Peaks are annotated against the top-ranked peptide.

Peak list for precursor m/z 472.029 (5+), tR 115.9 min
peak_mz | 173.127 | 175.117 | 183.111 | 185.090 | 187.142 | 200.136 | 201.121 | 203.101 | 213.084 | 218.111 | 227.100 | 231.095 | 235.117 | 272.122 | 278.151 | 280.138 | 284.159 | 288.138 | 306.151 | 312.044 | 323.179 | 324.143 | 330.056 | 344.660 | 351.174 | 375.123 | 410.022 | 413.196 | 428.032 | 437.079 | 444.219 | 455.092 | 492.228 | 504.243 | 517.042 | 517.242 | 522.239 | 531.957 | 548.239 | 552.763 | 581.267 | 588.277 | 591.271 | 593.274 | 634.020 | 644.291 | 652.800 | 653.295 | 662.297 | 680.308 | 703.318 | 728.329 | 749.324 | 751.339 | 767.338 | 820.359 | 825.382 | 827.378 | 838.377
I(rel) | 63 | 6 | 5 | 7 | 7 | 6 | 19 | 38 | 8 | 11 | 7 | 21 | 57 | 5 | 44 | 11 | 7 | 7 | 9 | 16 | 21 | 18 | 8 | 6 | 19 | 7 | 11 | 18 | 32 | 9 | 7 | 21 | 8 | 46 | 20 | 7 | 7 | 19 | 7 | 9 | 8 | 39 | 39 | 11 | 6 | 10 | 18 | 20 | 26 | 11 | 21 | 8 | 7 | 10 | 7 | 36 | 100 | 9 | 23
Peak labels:
825.38: y(7)
173.13: SL-28 internal
235.12: PH internal
504.24: y(4)
278.15: y(2)
591.27: y(5)
588.28: y(11)^2+
203.10: TE-28 internal
820.36: b(8)-18
662.30: b(6)-18
838.38: b(8)
231.10: TE internal
703.32: y(13)^2+
653.30: b(13)-18^2+
201.12: SL internal
351.17: AAAH internal
413.20: y(7)^2+
324.14: HW internal
652.80: y(12)^2+
680.31: b(6)
280.14: AAH internal
593.27: b(5)
644.29: y(12)-17^2+
751.34: b(7)
552.76: y(10)^2+
306.15: b(3)
728.33: y(6)
492.23: b(4)
213.08: TE-18 internal
517.24: y(9)^2+
185.09: SP internal
522.24: PHWT internal
227.10: PE internal
288.14: b(5)-18^2+
548.24: PHSPE internal
183.11: SL-18 internal
272.12: EAA internal
Proposed sequence: APHWTSASLTEAAAHPHSPEMK - confident, 99%
Modified residues: none; Calculated monoisotopic mass: 2355.1066 Da; Matched intensity: 76%; Backbone bonds with an ion: 16 of 21; Protein match: Microtubule-associated protein 2 (Map2, P15146); Protein positions: 11-32

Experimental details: Organisms in this study: Macaca mulatta and Rattus norvegicus. Digestion of the proteins employed trypsin. Spectra were acquired on Q Exactive.